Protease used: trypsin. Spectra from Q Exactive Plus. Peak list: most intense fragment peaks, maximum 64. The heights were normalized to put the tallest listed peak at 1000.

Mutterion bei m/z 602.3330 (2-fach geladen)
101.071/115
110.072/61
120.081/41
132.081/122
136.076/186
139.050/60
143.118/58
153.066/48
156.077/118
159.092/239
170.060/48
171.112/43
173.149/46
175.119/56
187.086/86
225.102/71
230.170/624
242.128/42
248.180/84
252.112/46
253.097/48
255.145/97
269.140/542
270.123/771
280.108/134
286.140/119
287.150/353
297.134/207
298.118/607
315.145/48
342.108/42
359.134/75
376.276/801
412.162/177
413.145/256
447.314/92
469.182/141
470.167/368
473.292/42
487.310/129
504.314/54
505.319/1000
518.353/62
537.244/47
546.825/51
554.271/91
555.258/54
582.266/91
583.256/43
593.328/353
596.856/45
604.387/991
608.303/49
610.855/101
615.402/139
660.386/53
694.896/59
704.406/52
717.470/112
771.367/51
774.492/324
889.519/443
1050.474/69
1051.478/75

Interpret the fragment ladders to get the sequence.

The neutral mass of the precursor (m/z 602.3330, 2+) is 1202.651 Da.

In the y series, reading runs from the C-terminus and begins at water plus a proton (19.018):
y1 376.276: +357.258 = K(+229.16)
y2 505.319: +129.043 = E
y3 604.387: +99.068 = V
y4 717.470: +113.083 = L/I
y5 774.492: +57.022 = G
y6 889.519: +115.027 = D
Last y ion to MH+: 314.14 = a gap that could be Q + W

So far the sequence reads [314.14 Da]DGLVEK(+229.16), with masses in place of the unread parts. Each L may be isoleucine.

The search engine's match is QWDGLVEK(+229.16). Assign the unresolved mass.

The gap of 314.14 is QW, calculated 314.138.
Its calculated mass is 1202.650 Da, and the precursor gives 1202.651.

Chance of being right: 99%
Ion assignments:
a1	101.071
internal-GL-CO	143.118
imm W	159.092
internal-GL	171.112
cleaved tag	230.170
internal-DGL	286.140
a2	287.150
b2-H2O	297.134
b2-NH3	298.118
b2	315.145
internal-WDG	359.134
y1	376.276
b3-H2O	412.162
b3-NH3	413.145
b4-H2O	469.182
b4-NH3	470.167
y2-H2O	487.310
y2	505.319
b5-H2O	582.266
b5-NH3	583.256
precursor-H2O++	593.328
y3	604.387
y4	717.470
y5	774.492
y6	889.519